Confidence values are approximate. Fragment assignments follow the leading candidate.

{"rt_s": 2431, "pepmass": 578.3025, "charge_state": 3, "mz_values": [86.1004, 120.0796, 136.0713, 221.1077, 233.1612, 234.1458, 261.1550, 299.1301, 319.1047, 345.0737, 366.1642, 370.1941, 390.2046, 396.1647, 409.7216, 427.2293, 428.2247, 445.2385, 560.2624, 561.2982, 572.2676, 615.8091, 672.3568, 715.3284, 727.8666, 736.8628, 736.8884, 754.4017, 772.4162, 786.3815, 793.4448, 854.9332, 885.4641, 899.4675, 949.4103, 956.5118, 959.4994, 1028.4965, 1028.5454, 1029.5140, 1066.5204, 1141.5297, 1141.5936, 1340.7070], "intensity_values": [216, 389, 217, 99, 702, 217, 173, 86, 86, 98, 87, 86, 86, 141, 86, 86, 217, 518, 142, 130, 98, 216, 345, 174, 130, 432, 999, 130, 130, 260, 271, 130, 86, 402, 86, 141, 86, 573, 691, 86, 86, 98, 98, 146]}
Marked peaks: 234.1458 -> y2+ +SK | 445.2385 -> y4+ +PN | 560.2624 -> y5+ +D | 615.8091 -> y11++ | 672.3568 -> y12++ +L | 736.8628 -> y13++ +E | 261.1550 -> b2+ +FI | 390.2046 -> b3+ +E | 959.4994 -> b8+ | 427.2293 -> y4-H2O+ | 1028.4965 -> y9-NH3+ | 727.8666 -> y13-H2O++ | 233.1612 -> a2+ | 120.0796 -> immonium F
Match: FIELANRDTIDPNSK
P(correct): 0.99
Next best: nothing close
Mods: none; Molecular formula: C75H121N21O26; Calculated monoisotopic mass: 1731.8792 Da; Precursor error: +3.8 ppm; Share of listed intensity explained: 42%; Protein match: Putative peptidyl-prolyl cis-trans isomerase HP_0175 (HP_0175, P56112); Location: 189-203; Residues whose order the peaks leave open: F1-I2, A5-D8, T9-I10, P12-N13, S14-K15

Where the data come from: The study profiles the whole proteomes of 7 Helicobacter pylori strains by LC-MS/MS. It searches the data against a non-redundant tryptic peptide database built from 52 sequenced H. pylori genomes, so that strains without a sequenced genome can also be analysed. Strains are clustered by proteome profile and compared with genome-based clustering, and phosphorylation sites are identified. The sample: organism: Helicobacter pylori. Digested with trypsin.